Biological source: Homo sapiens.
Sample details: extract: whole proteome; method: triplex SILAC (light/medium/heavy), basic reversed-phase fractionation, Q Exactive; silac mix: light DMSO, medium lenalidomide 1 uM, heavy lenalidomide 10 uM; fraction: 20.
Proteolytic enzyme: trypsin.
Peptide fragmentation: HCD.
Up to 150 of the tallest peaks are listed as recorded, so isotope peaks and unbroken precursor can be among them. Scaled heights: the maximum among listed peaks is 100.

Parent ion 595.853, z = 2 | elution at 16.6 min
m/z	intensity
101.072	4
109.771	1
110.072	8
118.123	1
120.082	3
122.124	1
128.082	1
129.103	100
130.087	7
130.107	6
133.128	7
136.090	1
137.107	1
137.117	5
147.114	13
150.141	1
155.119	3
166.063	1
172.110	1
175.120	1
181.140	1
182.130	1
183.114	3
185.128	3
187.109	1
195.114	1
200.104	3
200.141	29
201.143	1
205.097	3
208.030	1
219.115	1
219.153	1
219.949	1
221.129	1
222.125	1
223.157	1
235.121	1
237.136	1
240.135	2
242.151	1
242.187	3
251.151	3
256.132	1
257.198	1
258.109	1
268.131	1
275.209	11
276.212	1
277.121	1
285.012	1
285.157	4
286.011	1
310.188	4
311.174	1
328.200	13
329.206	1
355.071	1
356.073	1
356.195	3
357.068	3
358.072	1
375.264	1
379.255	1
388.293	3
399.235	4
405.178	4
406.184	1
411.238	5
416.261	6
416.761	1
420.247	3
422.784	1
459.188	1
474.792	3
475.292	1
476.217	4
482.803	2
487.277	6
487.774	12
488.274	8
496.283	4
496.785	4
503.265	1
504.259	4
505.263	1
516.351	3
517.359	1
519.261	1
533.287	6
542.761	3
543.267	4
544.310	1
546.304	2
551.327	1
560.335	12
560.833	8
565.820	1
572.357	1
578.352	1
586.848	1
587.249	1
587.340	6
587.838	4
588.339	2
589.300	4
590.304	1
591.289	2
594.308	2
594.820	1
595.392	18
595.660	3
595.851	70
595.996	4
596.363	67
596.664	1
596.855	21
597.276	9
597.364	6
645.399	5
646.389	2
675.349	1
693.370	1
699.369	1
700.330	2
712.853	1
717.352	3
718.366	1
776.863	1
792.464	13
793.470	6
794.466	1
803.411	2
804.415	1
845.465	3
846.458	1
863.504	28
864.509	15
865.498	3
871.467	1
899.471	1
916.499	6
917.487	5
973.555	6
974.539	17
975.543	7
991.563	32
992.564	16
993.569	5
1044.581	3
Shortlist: {"AKQAFEQIKK": "99%"}
Calculated monoisotopic mass: 1189.6819 Da; Cleavages seen: 9 of 9; Protein's organism: Homo sapiens; Measured neutral mass: 1189.691 Da
Fragment annotation: immonium Q at 101.072, immonium F at 120.082, y1-H2O at 129.103, y1-NH3 at 130.087, y1-H2O iso1 at 130.107, y1 at 147.114, internal QA-CO at 172.110, b2-H2O at 182.130, b2-NH3 at 183.114, internal QA at 200.104, b2 at 200.141, b2 iso1 at 201.143, internal AF at 219.115, internal QI at 242.151, internal IK at 242.187, y2-H2O at 257.198, internal EQ at 258.109, y2 at 275.209, y2 iso1 at 276.212, internal FE at 277.121, b3-H2O at 310.188, b3-NH3 at 311.174, b3 at 328.200, b3 iso1 at 329.206, y3 at 388.293, b4 at 399.235, internal FEQ at 405.178, internal FEQ iso1 at 406.184, internal QAFE at 476.217, y8-H2O^2 at 487.277, y8-NH3^2 at 487.774, y8-NH3^2 iso1 at 488.274, y8^2 at 496.283, y8^2 iso1 at 496.785, y4 at 516.351, y4 iso1 at 517.359, b5 at 546.304, y9-H2O^2 at 551.327, y9^2 at 560.335, y9^2 iso1 at 560.833, prec-H2O^2 at 586.848, prec-NH3^2 at 587.340, prec-NH3^2 iso1 at 587.838, prec-NH3^2 iso2 at 588.339, prec^2 at 595.851, y5 at 645.399, b6 at 675.349, y6 at 792.464, y6 iso1 at 793.470, y6 iso2 at 794.466, b7 at 803.411, b7 iso1 at 804.415, y7 at 863.504, y7 iso1 at 864.509, b8-NH3 at 899.471, b8 at 916.499, y8-H2O at 973.555, y8-NH3 at 974.539, y8-NH3 iso1 at 975.543, y8 at 991.563, y8 iso1 at 992.564, y8 iso2 at 993.569, b9 at 1044.581